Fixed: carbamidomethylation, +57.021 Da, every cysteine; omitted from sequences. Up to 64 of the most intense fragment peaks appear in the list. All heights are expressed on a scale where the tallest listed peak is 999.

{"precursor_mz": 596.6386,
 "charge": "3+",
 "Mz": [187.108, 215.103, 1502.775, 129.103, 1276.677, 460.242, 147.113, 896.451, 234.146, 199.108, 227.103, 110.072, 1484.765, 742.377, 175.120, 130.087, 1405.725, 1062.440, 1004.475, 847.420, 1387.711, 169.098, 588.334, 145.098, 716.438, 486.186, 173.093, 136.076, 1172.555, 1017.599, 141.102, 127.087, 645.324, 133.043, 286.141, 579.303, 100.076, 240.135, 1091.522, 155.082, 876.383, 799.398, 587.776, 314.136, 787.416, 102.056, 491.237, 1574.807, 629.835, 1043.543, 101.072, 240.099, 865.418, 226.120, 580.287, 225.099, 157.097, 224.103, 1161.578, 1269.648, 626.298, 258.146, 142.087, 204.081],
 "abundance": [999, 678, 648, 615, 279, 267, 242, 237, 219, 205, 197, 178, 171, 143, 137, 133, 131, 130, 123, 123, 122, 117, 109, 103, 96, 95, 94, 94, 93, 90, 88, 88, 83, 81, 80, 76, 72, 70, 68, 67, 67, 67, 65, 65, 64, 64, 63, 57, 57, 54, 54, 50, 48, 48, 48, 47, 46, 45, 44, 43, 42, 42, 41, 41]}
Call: DVAPESGDTTVKKPESK
Estimated confidence: high, 99%
Modifications: none; Chemical formula: C75H126N20O30; Calculated monoisotopic mass: 1786.8949 Da; Explained intensity: 67%; Bond coverage: 10 of 16; Observed mass: 1786.894 Da; Order not fixed by the main ion series: D1-V2, S6-D8, T9-V11, P14-E15
Ions assigned:
y1: 147.11
y2: 234.15
y4: 460.24
y5: 588.33
y6: 716.44
y9: 1017.60
y12: 1276.68
y13: 1405.73
y14: 1502.78
y15²⁺: 787.42
b2: 215.10
b3: 286.14
y1-H2O: 129.10
y1-NH3: 130.09
y3-H2O²⁺: 173.09
y12-H2O²⁺: 629.84
y13-H2O: 1387.71
y14-H2O: 1484.77
a2: 187.11
a3: 258.15
internal AP-CO: 141.10
internal AP: 169.10
internal PE-CO: 199.11
internal PE: 227.10
internal PES: 314.14
internal PESGD: 486.19
E immonium: 102.06

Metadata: Sample origin: Homo sapiens. Recorded for this sample: strain: HCT116 RAD21-mAID-mClover OsTIR1; material: chromatin-bound protein immunoprecipitate. Enzyme: trypsin. The mass spectrometer was Q Exactive. Charge deconvolution was applied to those fragments whose charge was readable.